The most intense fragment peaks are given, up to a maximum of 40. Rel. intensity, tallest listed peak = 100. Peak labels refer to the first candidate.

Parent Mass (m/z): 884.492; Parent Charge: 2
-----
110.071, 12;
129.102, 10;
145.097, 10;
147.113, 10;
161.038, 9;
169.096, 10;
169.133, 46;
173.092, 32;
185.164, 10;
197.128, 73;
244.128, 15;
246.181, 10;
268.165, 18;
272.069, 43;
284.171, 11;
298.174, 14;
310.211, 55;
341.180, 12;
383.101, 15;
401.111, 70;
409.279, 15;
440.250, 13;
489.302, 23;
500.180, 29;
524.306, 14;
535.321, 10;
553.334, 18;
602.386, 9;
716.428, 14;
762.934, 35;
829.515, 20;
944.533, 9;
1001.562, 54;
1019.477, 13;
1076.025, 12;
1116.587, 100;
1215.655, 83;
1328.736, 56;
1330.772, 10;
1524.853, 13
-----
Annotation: 129.102 (y1-18); 145.097 (a2); 147.113 (y1); 169.096 (internal-AP); 169.133 (internal-PV-28); 173.092 (b2); 197.128 (internal-PV); 244.128 (b3); 246.181 (y2); 268.165 (internal-APV); 310.211 (internal-PVL); 341.180 (b4); 409.279 (internal-PVLV); 440.250 (b5); 489.302 (y5); 524.306 (internal-PVLVD); 535.321 (b6-18); 553.334 (b6); 602.386 (y6); 716.428 (y7); 762.934 (y15^2+); 829.515 (y8); 944.533 (y9); 1001.562 (y10); 1116.587 (y11); 1215.655 (y12); 1328.736 (y13); 1524.853 (y15)
Putative IDs:
1) TAAPVLVDGDLNLGSVVK: confident
Molecular formula: C78H134N20O26 | Intensity explained: 76% | Measured neutral mass: 1766.969 Da

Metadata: This one is from Homo sapiens. The technique used to fragment the peptides was HCD.